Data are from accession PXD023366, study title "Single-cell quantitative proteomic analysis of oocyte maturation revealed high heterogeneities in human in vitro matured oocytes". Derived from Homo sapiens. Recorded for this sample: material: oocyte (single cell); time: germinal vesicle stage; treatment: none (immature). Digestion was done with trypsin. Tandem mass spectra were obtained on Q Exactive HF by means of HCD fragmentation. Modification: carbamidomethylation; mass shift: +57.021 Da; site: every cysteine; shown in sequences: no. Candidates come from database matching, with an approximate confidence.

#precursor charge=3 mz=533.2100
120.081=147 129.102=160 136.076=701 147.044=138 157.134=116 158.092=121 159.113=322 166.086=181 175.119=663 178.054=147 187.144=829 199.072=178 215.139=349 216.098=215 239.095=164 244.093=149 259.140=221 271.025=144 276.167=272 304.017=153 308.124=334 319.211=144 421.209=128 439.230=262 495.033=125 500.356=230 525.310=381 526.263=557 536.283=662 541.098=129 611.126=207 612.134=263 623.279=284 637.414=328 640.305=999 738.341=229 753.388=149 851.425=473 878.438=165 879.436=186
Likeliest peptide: NEQDAYAINSYTR, carrying an iron(III) ion in place of three protons (+52.911 Da) at an undetermined site (highly likely, 90%)
Protein match: Acetyl-CoA acetyltransferase, mitochondrial (ACAT1, P24752) | Protein positions: 209-221 | Taxon: Homo sapiens | Observed mass: 1596.608 Da
Labelled peaks:
120.081=147 [n/a] 129.102=160 [n/a] 136.076=701 [Imm-Y] 147.044=138 [n/a] 157.134=116 [n/a] 158.092=121 [y1-NH3] 159.113=322 [n/a] 166.086=181 [n/a] 175.119=663 [y1] 178.054=147 [n/a] 187.144=829 [n/a] 199.072=178 [n/a] 215.139=349 [n/a] 216.098=215 [a2] 239.095=164 [n/a] 244.093=149 [b2] 259.140=221 [y2-NH3] 271.025=144 [n/a] 276.167=272 [y2] 304.017=153 [n/a] 308.124=334 [n/a] 319.211=144 [n/a] 421.209=128 [n/a] 439.230=262 [y3] 495.033=125 [n/a] 500.356=230 [n/a] 525.310=381 [n/a] 526.263=557 [y4] 536.283=662 [n/a] 541.098=129 [n/a] 611.126=207 [b5] 612.134=263 [n/a] 623.279=284 [y5-NH3] 637.414=328 [n/a] 640.305=999 [y5] 738.341=229 [n/a] 753.388=149 [y6] 851.425=473 [n/a] 878.438=165 [n/a] 879.436=186 [n/a]